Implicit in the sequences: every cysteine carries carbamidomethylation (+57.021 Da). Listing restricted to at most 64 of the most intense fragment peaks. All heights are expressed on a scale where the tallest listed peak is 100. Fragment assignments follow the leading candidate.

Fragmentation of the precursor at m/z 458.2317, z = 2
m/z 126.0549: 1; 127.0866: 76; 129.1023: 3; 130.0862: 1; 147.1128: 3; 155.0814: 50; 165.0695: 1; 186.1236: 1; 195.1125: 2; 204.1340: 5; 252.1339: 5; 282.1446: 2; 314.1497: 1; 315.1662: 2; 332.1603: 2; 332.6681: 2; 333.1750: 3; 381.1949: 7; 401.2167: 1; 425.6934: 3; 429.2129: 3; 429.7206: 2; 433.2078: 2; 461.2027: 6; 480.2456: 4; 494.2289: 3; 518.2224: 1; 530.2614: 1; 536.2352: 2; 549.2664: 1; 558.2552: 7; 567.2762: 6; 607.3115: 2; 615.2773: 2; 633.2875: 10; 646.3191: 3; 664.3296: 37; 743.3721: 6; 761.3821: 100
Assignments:
- 761.3821: y7
- 127.0866: a2
- 155.0814: b2
- 664.3296: y6
- 381.1949: y7^2
- 558.2552: internal PPSFE
- 743.3721: y7-H2O
- 461.2027: internal PSFE
- 567.2762: y5
- 204.1340: y2
- 252.1339: b3
- 480.2456: y4
- 333.1750: y3
- 129.1023: y1-H2O
- 429.2129: internal PPSF
- 646.3191: y6-H2O
- 147.1128: y1
- 315.1662: y3-H2O
- 429.7206: y8^2
- 332.6681: y6^2
- 615.2773: internal PPSFEG
- 195.1125: internal PP
- 282.1446: internal PPS
- 332.1603: internal PSF
- 130.0862: y1-NH3
- 314.1497: internal PSF-H2O
- 518.2224: internal PSFEG
- 549.2664: y5-H2O
- 186.1236: y2-H2O
Hits:
- GPPPSFEGK (confidence 99%)
Modifications: none; Theoretical neutral mass: 914.4498 Da; Explained intensity: 93%; Bonds covered: 8 of 8; Precursor neutral mass: 914.449 Da; Stretches of unproven order: none

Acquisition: Sample conditions: run type: standard. Peptides were fragmented with HCD. Origin: chemical peptide synthesis.